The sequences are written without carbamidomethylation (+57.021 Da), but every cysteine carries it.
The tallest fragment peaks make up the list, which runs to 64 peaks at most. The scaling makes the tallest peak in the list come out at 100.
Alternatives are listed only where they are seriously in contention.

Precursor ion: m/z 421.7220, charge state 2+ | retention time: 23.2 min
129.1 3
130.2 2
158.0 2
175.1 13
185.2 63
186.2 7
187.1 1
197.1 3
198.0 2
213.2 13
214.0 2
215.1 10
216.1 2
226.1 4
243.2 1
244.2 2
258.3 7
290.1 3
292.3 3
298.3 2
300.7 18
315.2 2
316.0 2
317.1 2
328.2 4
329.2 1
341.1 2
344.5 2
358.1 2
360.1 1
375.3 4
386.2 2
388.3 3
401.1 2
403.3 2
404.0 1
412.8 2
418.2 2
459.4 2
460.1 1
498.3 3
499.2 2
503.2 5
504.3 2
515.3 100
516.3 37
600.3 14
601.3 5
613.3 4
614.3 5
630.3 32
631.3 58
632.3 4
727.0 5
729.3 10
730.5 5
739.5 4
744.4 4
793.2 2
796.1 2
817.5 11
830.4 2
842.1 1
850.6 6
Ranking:
#1 IVDPQDR - 0.99
Chemical formula: C35H59N11O13
Mass error: +0.1 ppm
Bond coverage: 6 of 6
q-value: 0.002
Observed mass: 841.429 Da
Residues whose order the peaks leave open: none
Fragment annotation: 175.1 y1; 185.2 a2; 213.2 b2; 258.3 y4++; 290.1 y2; 328.2 b3; 418.2 y3; 498.3 y4-NH3; 515.3 y4; 516.3 y4 M+1; 613.3 y5-NH3; 630.3 y5; 729.3 y6; 730.5 y6 M+1

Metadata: Proteolysis: trypsin. For these measurements the instrument was Orbitrap Fusion and fragmentation was done by HCD. Fragments were measured at unit resolution, so match them within 0.5 m/z.